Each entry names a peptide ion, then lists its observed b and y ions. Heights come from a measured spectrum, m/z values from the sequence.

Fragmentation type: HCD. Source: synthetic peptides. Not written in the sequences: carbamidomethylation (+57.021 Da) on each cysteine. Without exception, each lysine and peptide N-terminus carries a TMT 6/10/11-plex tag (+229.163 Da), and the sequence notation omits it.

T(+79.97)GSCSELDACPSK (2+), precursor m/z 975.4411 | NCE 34
376.276|31.0 = y1
411.184|28.0 = b1
463.308|6.0 = y2
468.206|2.0 = b2
555.238|4.0 = b3
560.361|100.0 = y3
715.268|2.0 = b4
720.391|28.0 = y4
791.428|58.0 = y5
802.300|2.0 = b5
906.455|18.0 = y6
931.343|4.0 = b6
1019.539|12.0 = y7
1044.427|5.0 = b7
1159.454|9.0 = b8
1230.491|2.0 = b9
1235.614|5.0 = y9
1390.522|2.0 = b10
1395.645|3.0 = y10
1539.698|9.0 = y12

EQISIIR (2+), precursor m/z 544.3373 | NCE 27
175.119|100.0 = y1
359.213|15.4 = b1
487.271|7.7 = b2
600.355|7.7 = b3
687.387|15.4 = b4
729.462|7.7 = y6
800.472|23.1 = b5
913.556|23.1 = b6

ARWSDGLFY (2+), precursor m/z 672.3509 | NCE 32
182.081|20.0 = y1
301.207|2.0 = b1
329.150|40.0 = y2
365.714|4.0 = b4^2
423.227|100.0 = b5^2
451.738|24.0 = b6^2
457.308|5.0 = b2
508.280|56.0 = b7^2
581.814|77.0 = b8^2
730.420|2.0 = b4
845.447|17.0 = b5
902.468|21.0 = b6
1015.552|55.0 = b7
1162.621|11.0 = b8

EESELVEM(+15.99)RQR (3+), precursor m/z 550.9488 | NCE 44
175.119|34.0 = y1
230.143|9.0 = y3^2
303.178|17.0 = y2
303.661|9.0 = y4^2
359.213|15.0 = b1
459.279|3.0 = y3
474.258|2.0 = y7^2
488.255|27.0 = b2
575.287|32.0 = b3
606.314|3.0 = y4
704.330|100.0 = b4
738.864|1.0 = b10^2
817.414|42.0 = b5
916.482|10.0 = b6
1045.525|5.0 = b7

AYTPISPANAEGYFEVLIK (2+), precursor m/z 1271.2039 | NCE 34
301.207|25.0 = b1
376.276|58.0 = y1
464.271|44.0 = b2
489.360|30.0 = y2
565.318|100.0 = b3
602.444|34.0 = y3
662.371|2.0 = b4
701.512|15.0 = y4
775.455|43.0 = b5
830.555|9.0 = y5
840.464|5.0 = y13^2
862.487|51.0 = b6
883.980|4.0 = y14^2
977.623|14.0 = y6
989.048|9.0 = y16^2
1030.577|6.0 = b8
1039.572|2.0 = y17^2
1140.687|4.0 = y7
1144.620|7.0 = b9
1197.708|13.0 = y8
1215.657|7.0 = b10
1326.751|7.0 = y9
1344.700|7.0 = b11
1397.788|4.0 = y10
1401.721|2.0 = b12
1511.831|2.0 = y11
1564.785|2.0 = b13
1582.868|2.0 = y12
1679.921|13.0 = y13
1711.853|1.0 = b14
1766.953|7.0 = y14
1840.896|1.0 = b15
1977.089|5.0 = y16